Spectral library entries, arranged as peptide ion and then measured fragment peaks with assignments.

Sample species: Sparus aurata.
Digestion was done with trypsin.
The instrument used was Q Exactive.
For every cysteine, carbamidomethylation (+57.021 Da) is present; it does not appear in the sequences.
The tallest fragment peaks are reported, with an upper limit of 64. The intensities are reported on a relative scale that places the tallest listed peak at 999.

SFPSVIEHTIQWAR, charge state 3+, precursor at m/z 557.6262
120.080 = 894 imm F | 129.101 = 370 | 130.085 = 250 | 136.075 = 297 | 143.117 = 84
147.112 = 326 | 157.096 = 130 int(PS-CO) | 159.090 = 118 imm W | 162.090 = 110 | 167.080 = 96 int(PS-H2O)
173.127 = 229 | 175.118 = 255 y1 | 183.111 = 68 | 185.091 = 209 int(PS) | 185.163 = 99
187.106 = 106 int(SV) | 187.143 = 63 int(TI-CO) | 199.179 = 94 | 201.122 = 249 | 203.065 = 128
207.111 = 999 a2 | 209.102 = 62 | 215.137 = 81 int(TI) | 229.116 = 87 | 233.163 = 172
235.106 = 97 b2 | 237.133 = 81 | 244.164 = 91 | 251.148 = 65 | 260.195 = 120
261.158 = 197 | 266.148 = 77 int(PSV-H2O) | 284.122 = 204 | 284.158 = 164 int(PSV) | 407.263 = 74
432.233 = 86 y3 | 447.238 = 96 y7-H2O++ | 456.242 = 135 y7++ | 479.926 = 81 | 488.278 = 149
560.290 = 144 y4 | 577.807 = 106 | 611.350 = 68 | 619.321 = 68 | 626.841 = 92 y10++
627.290 = 125 | 655.314 = 96 | 661.352 = 88 y11-H2O++ | 668.346 = 65 | 670.355 = 193 y11++
673.375 = 137 y5 | 676.341 = 102 | 698.383 = 205 | 718.880 = 192 y12++ | 740.372 = 101
768.400 = 72 | 774.421 = 267 y6 | 785.812 = 64 | 805.381 = 125 | 811.465 = 228
853.454 = 205 | 911.478 = 203 y7 | 1040.523 = 193 y8 | 1153.605 = 114 y9
ID confidence: 99%

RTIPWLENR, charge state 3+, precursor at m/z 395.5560
84.045 = 118 imm E-H2O | 84.081 = 293 | 86.097 = 999 imm L/I | 88.039 = 72 | 101.071 = 42
102.055 = 93 imm E | 104.053 = 80 | 110.071 = 419 | 112.087 = 77 imm R-NH3 | 115.086 = 46
120.080 = 529 | 129.102 = 209 | 130.065 = 145 | 130.086 = 101 | 136.075 = 194
147.112 = 144 | 152.110 = 59 | 157.133 = 44 | 158.091 = 57 y1-NH3 | 159.091 = 119 imm W
175.118 = 212 y1 | 185.164 = 93 | 187.143 = 51 | 197.127 = 45 | 209.623 = 50
213.086 = 77 | 215.138 = 62 | 221.127 = 55 | 233.163 = 49 | 244.164 = 65
256.143 = 51 | 258.155 = 76 b2 | 260.195 = 57 | 263.665 = 45 | 272.134 = 70 y2-NH3
277.662 = 139 | 284.138 = 59 | 289.160 = 159 y2 | 290.144 = 42 | 303.212 = 55
313.180 = 45 | 313.692 = 45 | 340.184 = 96 | 343.243 = 163 a3 | 347.683 = 59
354.698 = 141 | 363.704 = 103 | 371.238 = 518 b3 | 389.264 = 56 | 402.280 = 44
414.234 = 43 | 417.259 = 107 | 418.202 = 242 y3 | 418.238 = 66 | 439.253 = 64
477.238 = 46 | 517.307 = 53 | 531.285 = 290 y4 | 533.264 = 54 | 554.317 = 56
626.374 = 94 a5 | 650.370 = 62 | 654.368 = 134 b5 | 717.363 = 81 y5
ID confidence: 99%

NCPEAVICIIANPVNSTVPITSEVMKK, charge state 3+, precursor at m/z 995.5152
214.053 = 234 | 227.102 = 88 int(PE) | 246.126 = 90 int(IC-CO) | 247.085 = 174 a2 | 249.090 = 160
258.053 = 103 b2-NH3 | 274.121 = 81 int(IC) | 275.080 = 456 b2 | 298.139 = 269 int(PEA) | 311.170 = 155 int(NPV)
314.133 = 67 | 369.212 = 120 | 387.206 = 93 int(ICI) | 397.207 = 316 int(PEAV) | 406.248 = 74 y3
510.290 = 155 int(PEAVI) | 516.790 = 102 y9++ | 528.266 = 99 int(PITSE) | 555.185 = 86 b5-NH3 | 557.241 = 72
572.212 = 105 b5 | 572.285 = 85 | 587.229 = 105 | 627.335 = 83 int(PITSEV) | 654.252 = 76 b6-NH3
670.321 = 74 int(PEAVIC) | 684.333 = 73 | 701.356 = 289 | 721.389 = 92 y6 | 783.404 = 190
816.379 = 115 | 817.393 = 67 | 822.438 = 133 y7 | 896.486 = 79 | 912.802 = 73
929.459 = 80 | 961.989 = 82 | 967.524 = 93 | 1017.523 = 71 | 1032.571 = 999 y9
1033.479 = 71 | 1056.518 = 72 | 1057.480 = 82 b9 | 1081.570 = 101 | 1083.576 = 69
1131.631 = 81 y10 | 1211.119 = 94 | 1236.617 = 80 | 1319.721 = 155 y12 | 1356.226 = 138
1367.691 = 101 | 1433.764 = 244 y13 | 1480.727 = 69 | 1532.823 = 91 y14 | 1629.887 = 399 y15
1661.863 = 69 | 1680.832 = 69 | 1743.923 = 198 y16 | 1767.971 = 68 | 1799.920 = 66
1814.942 = 113 | 1815.973 = 122 | 1921.961 = 78 | 1967.005 = 70
ID confidence: 99%

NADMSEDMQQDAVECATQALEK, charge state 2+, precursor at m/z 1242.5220
175.118 = 110 | 186.087 = 730 b2 | 196.448 = 103 | 196.456 = 149 | 204.086 = 260
217.081 = 118 int(SE) | 219.078 = 160 int(MS) | 248.159 = 131 | 258.144 = 286 y2-H2O | 276.154 = 206 y2
282.892 = 194 | 301.113 = 601 b3 | 332.108 = 138 int(SED) | 355.124 = 100 | 389.238 = 258 y3
415.126 = 121 b4-NH3 | 432.155 = 353 b4 | 442.032 = 173 | 446.260 = 359 | 460.275 = 521 y4
501.177 = 103 b5-H2O | 517.296 = 256 | 519.185 = 153 b5 | 571.310 = 101 y5-NH3 | 588.333 = 255 y5
631.202 = 183 b6-NH3 | 643.255 = 117 | 648.228 = 136 b6 | 689.380 = 264 y6 | 727.433 = 227
728.218 = 110 | 745.244 = 119 b7-H2O | 760.419 = 363 y7 | 763.256 = 240 b7 | 785.810 = 129
812.423 = 142 | 812.923 = 228 | 837.276 = 132 | 894.295 = 173 b8 | 920.447 = 819 y8
946.390 = 102 | 1031.482 = 115 y9-H2O | 1049.491 = 999 y9 | 1124.537 = 118 | 1148.562 = 543 y10
1218.917 = 101 | 1219.592 = 486 y11 | 1334.621 = 587 y12 | 1444.649 = 176 | 1445.655 = 188 y13-NH3
1462.681 = 640 y13 | 1573.710 = 246 y14-NH3 | 1590.729 = 477 y14 | 1626.806 = 112 | 1721.774 = 217 y15
1722.778 = 277 y15 isotope | 1768.145 = 178 | 1813.869 = 128 | 1815.856 = 118 | 1836.795 = 349 y16
1970.891 = 121 | 2035.895 = 103 | 2052.882 = 169 y18 | 2542.842 = 118
ID confidence: 99%

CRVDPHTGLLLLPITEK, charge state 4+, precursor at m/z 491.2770
147.112 = 154 y1 | 159.112 = 29 | 171.148 = 65 | 173.127 = 79 | 175.118 = 30
183.148 = 186 int(LP-CO) | 199.143 = 38 | 199.179 = 48 int(LL-CO) | 201.122 = 49 | 203.101 = 40 int(TE-CO)
211.143 = 109 int(LP) | 215.138 = 41 int(IT) | 227.174 = 27 int(LL) | 231.096 = 49 int(TE) | 235.117 = 97 int(PH)
258.143 = 58 y2-H2O | 276.153 = 58 y2 | 294.171 = 246 y5++ | 312.190 = 67 int(PIT) | 369.177 = 39
377.201 = 308 y3 | 383.174 = 52 b6++ | 393.186 = 67 int(PHTG) | 423.221 = 28 | 433.698 = 59 b7++
440.195 = 38 | 441.231 = 71 int(PITE) | 453.204 = 129 b8-H2O++ | 459.244 = 47 | 462.208 = 260 b8++
478.274 = 99 | 488.258 = 32 | 495.748 = 26 | 504.753 = 247 | 506.270 = 160 int(PHTGL)
509.745 = 42 b9-H2O++ | 518.750 = 535 b9++ | 522.756 = 27 | 531.231 = 999 b4 | 531.761 = 31
561.294 = 102 | 566.287 = 37 b10-H2O++ | 569.326 = 35 y5-H2O | 575.292 = 378 b10++ | 587.336 = 611 y5
588.301 = 68 | 591.358 = 49 | 601.342 = 50 | 618.333 = 39 | 619.353 = 121 int(PHTGLL)
628.282 = 25 b5 | 631.833 = 74 b11++ | 644.844 = 37 | 670.279 = 33 | 688.361 = 71
700.419 = 47 y6 | 714.426 = 28 | 732.434 = 47 | 733.361 = 26 | 765.341 = 57 b6
783.364 = 95 | 933.472 = 64 | 1062.514 = 50 | 1175.599 = 29
ID confidence: 99%